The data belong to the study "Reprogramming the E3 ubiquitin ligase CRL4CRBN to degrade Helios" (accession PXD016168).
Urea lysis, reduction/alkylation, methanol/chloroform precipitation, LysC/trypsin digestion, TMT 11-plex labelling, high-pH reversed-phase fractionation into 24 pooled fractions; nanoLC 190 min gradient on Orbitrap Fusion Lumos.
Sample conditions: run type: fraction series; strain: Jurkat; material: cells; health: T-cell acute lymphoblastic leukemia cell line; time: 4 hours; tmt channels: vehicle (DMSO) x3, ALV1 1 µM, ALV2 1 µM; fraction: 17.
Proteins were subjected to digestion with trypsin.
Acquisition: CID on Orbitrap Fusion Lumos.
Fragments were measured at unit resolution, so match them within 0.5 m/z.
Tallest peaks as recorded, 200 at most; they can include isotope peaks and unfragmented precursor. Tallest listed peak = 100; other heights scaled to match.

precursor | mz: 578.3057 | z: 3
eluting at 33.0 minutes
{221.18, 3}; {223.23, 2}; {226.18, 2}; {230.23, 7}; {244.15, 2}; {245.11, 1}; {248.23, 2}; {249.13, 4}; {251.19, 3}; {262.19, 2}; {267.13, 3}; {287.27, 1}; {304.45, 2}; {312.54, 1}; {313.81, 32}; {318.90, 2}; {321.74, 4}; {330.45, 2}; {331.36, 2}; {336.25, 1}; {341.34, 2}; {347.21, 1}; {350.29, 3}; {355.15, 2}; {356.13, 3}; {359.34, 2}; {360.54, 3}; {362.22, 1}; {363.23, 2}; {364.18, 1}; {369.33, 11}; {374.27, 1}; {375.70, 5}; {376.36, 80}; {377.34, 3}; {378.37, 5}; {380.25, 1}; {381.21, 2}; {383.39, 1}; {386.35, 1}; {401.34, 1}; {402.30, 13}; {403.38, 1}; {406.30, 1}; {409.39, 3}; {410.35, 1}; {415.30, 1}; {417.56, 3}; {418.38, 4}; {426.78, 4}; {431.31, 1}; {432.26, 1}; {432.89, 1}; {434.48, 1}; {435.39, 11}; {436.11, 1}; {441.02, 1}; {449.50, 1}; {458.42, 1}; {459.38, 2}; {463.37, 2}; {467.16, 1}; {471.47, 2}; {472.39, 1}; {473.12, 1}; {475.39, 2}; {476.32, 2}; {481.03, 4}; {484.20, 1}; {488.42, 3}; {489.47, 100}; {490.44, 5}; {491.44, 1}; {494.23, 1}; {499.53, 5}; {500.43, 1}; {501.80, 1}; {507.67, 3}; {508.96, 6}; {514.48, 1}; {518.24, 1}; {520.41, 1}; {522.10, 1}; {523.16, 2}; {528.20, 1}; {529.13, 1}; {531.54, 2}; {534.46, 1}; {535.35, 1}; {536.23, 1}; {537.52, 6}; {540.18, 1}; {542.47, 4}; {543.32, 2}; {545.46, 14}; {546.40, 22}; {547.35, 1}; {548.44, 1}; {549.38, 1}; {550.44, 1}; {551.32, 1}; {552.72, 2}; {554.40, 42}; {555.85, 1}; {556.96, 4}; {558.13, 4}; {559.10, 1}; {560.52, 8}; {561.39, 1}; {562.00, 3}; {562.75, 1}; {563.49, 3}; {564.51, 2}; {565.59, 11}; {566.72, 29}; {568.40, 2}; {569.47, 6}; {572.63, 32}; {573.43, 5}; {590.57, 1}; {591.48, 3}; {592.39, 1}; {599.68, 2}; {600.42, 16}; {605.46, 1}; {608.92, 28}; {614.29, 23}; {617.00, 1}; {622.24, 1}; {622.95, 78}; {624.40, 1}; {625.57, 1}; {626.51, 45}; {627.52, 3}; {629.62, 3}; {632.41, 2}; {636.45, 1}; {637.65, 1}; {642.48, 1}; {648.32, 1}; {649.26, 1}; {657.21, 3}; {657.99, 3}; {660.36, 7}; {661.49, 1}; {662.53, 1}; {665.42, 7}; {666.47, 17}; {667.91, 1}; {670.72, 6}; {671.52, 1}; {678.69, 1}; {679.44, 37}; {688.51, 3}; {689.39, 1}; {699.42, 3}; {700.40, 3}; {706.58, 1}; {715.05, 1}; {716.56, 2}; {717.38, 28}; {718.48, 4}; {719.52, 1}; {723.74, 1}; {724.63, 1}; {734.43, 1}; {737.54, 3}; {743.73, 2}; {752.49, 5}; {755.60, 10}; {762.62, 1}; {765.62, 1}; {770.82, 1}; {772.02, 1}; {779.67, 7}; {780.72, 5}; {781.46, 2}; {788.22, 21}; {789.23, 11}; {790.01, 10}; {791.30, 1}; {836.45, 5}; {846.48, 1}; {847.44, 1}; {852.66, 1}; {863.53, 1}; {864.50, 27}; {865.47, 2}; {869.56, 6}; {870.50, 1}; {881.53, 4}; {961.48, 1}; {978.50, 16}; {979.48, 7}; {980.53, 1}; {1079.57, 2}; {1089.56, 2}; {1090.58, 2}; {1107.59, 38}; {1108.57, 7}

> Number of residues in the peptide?
Length: 12 residues.

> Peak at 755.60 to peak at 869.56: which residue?
Delta = 113.96; match: asparagine (N) (residue mass 114.04).

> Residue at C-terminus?
Lysine [K].

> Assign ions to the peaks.
mz,ion
376.36,y1 +K[+229.1629]
489.47,y2 +L
626.51,y3 +H
313.81,y3++
755.60,y4 +E
869.56,y5 +N
435.39,y5++
508.96,y6++ +F
537.52,y7++ +G
666.47,y10++ +GNS
402.30,b2 +[+229.1629]-GD
660.36,b5 +GNS
717.38,b6 +G
864.50,b7 +F
978.50,b8 +N
1107.59,b9 +E
554.40,b9++
622.95,b10++ +H
679.44,b11++ +L
737.54,y4-H2O
699.42,b6-H2O
1089.56,b9-H2O
545.46,b9-H2O++ or a4
572.63,parent-H2O+++
377.34,y1 isotope
403.38,b2 isotope
490.44,y2 isotope
627.52,y3 isotope
661.49,b5 isotope
718.48,b6 isotope
865.47,b7 isotope
870.50,y5 isotope
979.48,b8 isotope
1090.58,b9-H2O isotope
1108.57,b9 isotope

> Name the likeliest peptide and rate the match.
[+229.1629]-GDGNSGFNEHLK[+229.1629] (almost certain)

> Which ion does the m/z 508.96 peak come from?
m/z: 508.96 | Ion: y6++ | Description: the last 6 residues (FNEHLK), charge 2+

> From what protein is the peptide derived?
TP53-binding protein 1 (TP53BP1, Q12888), residues 74 to 85.

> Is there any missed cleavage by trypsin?
The peptide contains none.